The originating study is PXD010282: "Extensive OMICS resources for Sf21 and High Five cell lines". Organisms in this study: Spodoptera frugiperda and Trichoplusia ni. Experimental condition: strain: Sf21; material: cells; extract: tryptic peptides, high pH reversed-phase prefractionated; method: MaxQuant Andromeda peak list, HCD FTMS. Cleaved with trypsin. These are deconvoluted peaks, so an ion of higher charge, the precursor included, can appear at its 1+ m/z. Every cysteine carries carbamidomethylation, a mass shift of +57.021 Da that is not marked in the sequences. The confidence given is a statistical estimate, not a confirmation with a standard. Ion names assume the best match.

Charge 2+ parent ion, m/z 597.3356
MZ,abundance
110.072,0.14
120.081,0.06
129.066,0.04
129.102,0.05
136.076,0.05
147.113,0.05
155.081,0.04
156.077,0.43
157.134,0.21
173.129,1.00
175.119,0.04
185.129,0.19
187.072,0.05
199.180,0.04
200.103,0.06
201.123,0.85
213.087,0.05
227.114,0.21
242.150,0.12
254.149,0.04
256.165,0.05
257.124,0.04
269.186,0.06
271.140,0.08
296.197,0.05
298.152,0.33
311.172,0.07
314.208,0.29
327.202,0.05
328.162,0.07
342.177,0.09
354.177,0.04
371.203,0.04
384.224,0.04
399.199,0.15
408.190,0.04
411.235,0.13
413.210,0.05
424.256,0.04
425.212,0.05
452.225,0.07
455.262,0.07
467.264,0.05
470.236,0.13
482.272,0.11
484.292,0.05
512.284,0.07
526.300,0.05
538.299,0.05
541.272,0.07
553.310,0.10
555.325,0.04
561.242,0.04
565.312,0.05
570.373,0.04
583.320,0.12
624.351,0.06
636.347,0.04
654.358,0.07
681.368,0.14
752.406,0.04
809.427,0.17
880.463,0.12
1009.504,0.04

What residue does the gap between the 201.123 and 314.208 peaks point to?
The interval measures 113.085 and matches leucine or isoleucine (L/I), residue mass 113.084.

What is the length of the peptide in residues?
Length: 14 residues.

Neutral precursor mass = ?
Computed: 1192.657 Da. Method: (m/z − 1.00728) × 2.

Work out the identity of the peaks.
156.077 y1+, 227.114 y2+, 298.152 y3+, 411.235 y4+, 482.272 y5+, 553.310 y6+, 624.351 y7+, 681.368 y8+, 752.406 y9+, 809.427 y10+, 880.463 y11+, 201.123 b2+, 314.208 b3+, 296.197 b3-H2O+, 424.256 b5-H2O+, 173.129 a2+, 129.066 AG internal, 157.134 LA-CO internal, 185.129 LA internal, 200.103 AGA internal, 242.150 LAG internal, 256.165 AAI internal, 257.124 AGAG internal, 271.140 AGAA internal, 327.202 AAAI internal, 110.072 imm. H

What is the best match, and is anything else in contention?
{"SILAGAGAAAIAAH": "99%"}